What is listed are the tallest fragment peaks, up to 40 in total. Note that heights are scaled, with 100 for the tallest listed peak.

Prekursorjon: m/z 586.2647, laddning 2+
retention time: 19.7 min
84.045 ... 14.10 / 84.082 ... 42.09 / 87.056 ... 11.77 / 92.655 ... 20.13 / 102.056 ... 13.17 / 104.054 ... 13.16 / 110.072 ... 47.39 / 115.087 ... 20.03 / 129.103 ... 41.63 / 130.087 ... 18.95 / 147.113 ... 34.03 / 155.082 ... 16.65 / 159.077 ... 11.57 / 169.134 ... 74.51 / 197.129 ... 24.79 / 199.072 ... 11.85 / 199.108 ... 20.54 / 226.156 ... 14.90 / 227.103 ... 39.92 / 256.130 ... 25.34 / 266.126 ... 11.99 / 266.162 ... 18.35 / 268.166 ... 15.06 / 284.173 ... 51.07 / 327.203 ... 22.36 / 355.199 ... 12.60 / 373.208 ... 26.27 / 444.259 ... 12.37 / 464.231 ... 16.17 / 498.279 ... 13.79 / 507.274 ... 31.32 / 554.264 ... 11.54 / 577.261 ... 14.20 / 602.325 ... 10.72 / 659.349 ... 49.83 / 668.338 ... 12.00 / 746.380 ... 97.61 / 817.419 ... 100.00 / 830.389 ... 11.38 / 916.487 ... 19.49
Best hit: EDSATHGTPEK
Chance of being right: 70%
Matched peaks: 110.072 = immonium H, 84.082 = immonium K-NH3, 129.103 = y1-H2O, 147.113 = y1, 373.208 = y3, 130.087 = y1-NH3, 464.231 = y9(2+), 577.261 = precursor-H2O(2+), 84.045 = immonium E-H2O, 102.056 = a1, 355.199 = y3-H2O, 668.338 = y6

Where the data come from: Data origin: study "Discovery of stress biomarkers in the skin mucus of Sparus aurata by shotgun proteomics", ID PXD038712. Organism of origin: Sparus aurata. Sample conditions: material: skin mucus; treatment: hypoxia. Proteins were cut into peptides with trypsin. Instrument of acquisition: Q Exactive.